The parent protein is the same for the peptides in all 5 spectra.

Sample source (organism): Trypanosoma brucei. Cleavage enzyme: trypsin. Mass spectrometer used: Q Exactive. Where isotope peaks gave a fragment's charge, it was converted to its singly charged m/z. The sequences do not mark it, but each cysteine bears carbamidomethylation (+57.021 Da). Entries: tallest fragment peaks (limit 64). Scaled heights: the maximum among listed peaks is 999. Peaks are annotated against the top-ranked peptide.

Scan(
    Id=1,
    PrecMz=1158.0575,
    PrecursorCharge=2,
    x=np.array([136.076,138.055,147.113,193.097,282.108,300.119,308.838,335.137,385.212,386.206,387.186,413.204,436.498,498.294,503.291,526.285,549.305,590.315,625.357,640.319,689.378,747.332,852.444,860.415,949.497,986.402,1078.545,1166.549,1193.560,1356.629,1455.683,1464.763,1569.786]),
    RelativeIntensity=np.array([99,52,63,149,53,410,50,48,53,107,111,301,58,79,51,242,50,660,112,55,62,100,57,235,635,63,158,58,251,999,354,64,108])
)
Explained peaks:
147.113 → y1+
503.291 → y4+
590.315 → y5+
689.378 → y6+
852.444 → y7+
949.497 → y8+
1078.545 → y9+
1193.560 → y10+
1356.629 → y11+
1455.683 → y12+
335.137 → b3+
747.332 → b7+
860.415 → b8+
386.206 → y3-H2O+
387.186 → y3-NH3+
193.097 → a2+
282.108 → internal PSD-H2O
300.119 → internal PSD
413.204 → internal PSDL
526.285 → internal PSDLL
625.357 → internal PSDLLV
136.076 → imm Y
Sequences that fit: {"GYNPSDLLVYDEPYVSVQEK": "99%"}

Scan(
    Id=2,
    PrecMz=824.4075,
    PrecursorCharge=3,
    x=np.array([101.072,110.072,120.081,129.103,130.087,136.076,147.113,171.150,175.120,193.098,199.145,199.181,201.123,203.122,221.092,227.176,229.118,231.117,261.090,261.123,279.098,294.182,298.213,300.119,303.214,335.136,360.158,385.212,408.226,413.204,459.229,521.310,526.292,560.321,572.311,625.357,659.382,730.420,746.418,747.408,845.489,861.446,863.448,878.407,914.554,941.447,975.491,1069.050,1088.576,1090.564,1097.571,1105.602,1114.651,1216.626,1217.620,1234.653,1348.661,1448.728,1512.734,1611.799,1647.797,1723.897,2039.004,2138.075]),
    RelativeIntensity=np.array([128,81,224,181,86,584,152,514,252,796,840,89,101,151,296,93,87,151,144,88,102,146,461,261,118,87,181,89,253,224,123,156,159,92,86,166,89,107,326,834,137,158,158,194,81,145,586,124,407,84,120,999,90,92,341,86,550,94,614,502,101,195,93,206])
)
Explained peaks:
175.120 → y1+
303.214 → y2+
560.321 → y4+
659.382 → y5+
746.418 → y6+
845.489 → y7+
1105.602 → y9+
1234.653 → y10+
1512.734 → y12+
1611.799 → y13+
1069.050 → y18++
221.092 → b2+
335.136 → b3+
1088.576 → y9-NH3+
1216.626 → y10-H2O+
1217.620 → y10-NH3+
193.098 → a2+
300.119 → internal PSD
413.204 → internal PSDL
526.292 → internal PSDLL
625.357 → internal PSDLLV
101.072 → imm Q
136.076 → imm Y
Sequences that fit: {"GYNPSDLLVYDEPYVSVQEKR": "99%"}

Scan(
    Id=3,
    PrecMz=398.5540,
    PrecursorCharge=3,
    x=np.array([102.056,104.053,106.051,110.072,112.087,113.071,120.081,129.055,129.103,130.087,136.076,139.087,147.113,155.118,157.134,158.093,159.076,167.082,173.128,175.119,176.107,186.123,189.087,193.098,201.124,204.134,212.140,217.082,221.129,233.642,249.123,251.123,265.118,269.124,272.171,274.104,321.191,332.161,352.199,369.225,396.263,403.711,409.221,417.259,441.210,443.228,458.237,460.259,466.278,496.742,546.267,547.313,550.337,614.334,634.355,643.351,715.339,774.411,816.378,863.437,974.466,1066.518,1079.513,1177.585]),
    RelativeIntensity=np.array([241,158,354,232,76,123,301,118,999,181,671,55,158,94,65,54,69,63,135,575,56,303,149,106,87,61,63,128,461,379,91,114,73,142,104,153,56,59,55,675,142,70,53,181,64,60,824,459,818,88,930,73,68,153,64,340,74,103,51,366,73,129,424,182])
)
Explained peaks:
175.119 → y1+
272.171 → y2+
369.225 → y3+
466.278 → y4+
233.642 → y4++
460.259 → b4+
614.334 → b6+
158.093 → y1-NH3+
352.199 → y3-NH3+
212.140 → b2-CH4SO+
396.263 → b4-CH4SO+
443.228 → b4-NH3+
550.337 → b6-CH4SO+
269.124 → internal PGN
104.053 → imm M
112.087 → imm R-NH3
Sequences that fit: {"KM[+15.9949]LAPGNPPPR": "99%"}

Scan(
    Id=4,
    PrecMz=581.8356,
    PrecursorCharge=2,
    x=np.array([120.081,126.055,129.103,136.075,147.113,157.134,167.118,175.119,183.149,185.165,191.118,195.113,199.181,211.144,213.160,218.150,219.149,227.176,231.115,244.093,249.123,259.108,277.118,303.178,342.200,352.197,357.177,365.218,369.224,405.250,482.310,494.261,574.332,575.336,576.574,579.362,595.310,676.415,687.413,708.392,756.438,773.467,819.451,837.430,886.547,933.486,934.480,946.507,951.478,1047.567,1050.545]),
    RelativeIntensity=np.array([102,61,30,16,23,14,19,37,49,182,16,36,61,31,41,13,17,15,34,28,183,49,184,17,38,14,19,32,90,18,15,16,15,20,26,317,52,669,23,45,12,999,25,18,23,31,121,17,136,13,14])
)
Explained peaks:
175.119 → y1+
369.224 → y3+
482.310 → y4+
579.362 → y5+
676.415 → y6+
773.467 → y7+
886.547 → y8+
277.118 → b2+
352.197 → y3-NH3+
756.438 → y7-NH3+
259.108 → b2-H2O+
249.123 → a2+
167.118 → internal PP-CO
183.149 → internal IP-CO
195.113 → internal PP
211.144 → internal IP
405.250 → internal IPPP
120.081 → imm F
Sequences that fit: {"EFIPPPLPPR": "99%"}

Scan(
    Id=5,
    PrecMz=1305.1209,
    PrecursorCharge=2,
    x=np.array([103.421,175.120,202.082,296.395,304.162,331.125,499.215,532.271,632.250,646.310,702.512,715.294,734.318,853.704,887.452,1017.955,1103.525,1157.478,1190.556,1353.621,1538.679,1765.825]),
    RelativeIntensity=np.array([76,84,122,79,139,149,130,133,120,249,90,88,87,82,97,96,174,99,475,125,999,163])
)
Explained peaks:
175.120 → y1+
304.162 → y2+
532.271 → y4+
646.310 → y5+
887.452 → y7+
1103.525 → y9+
1190.556 → y10+
1353.621 → y11+
1538.679 → y13+
1765.825 → y15+
202.082 → b2+
331.125 → b3+
632.250 → b6+
499.215 → b5-H2O+
Sequences that fit: {"SNESVDVLNLGQYSSEQLNEVER": "99%"}

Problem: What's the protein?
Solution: Flagellum targeting protein kharon1 (Tb10.6k15.1500, Q38A80).

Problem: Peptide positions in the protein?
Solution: KMLAPGNPPPR (156-166), SNESVDVLNLGQYSSEQLNEVER (226-248), EFIPPPLPPR (256-265), GYNPSDLLVYDEPYVSVQEK (327-346), GYNPSDLLVYDEPYVSVQEKR (327-347).

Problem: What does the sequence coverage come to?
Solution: 65 of the 411 residues, or 16%.